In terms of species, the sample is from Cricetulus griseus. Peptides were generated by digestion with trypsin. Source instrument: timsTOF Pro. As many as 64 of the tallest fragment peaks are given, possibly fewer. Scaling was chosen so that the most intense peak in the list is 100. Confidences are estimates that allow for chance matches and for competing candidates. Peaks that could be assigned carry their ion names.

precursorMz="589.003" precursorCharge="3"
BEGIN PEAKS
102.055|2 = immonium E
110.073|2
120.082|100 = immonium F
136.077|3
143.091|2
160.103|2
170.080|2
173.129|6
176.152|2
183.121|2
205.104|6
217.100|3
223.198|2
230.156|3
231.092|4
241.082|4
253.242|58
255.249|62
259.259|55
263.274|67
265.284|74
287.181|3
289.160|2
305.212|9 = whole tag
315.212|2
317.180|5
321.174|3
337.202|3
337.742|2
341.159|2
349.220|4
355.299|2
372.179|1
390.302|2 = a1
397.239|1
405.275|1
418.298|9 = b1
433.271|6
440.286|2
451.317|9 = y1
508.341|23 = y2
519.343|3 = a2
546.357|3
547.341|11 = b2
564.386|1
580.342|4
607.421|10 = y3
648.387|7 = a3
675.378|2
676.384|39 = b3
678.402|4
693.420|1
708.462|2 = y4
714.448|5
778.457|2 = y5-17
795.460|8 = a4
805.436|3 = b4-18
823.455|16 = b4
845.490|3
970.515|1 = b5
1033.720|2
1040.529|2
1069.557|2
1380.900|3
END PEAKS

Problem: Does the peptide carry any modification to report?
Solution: Yes, it is modified: a TMTpro tag on the N-terminus and a TMTpro tag on K10.

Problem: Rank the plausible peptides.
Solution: (tmtpro)-LEEFFSTVGK(tmtpro) (0.99)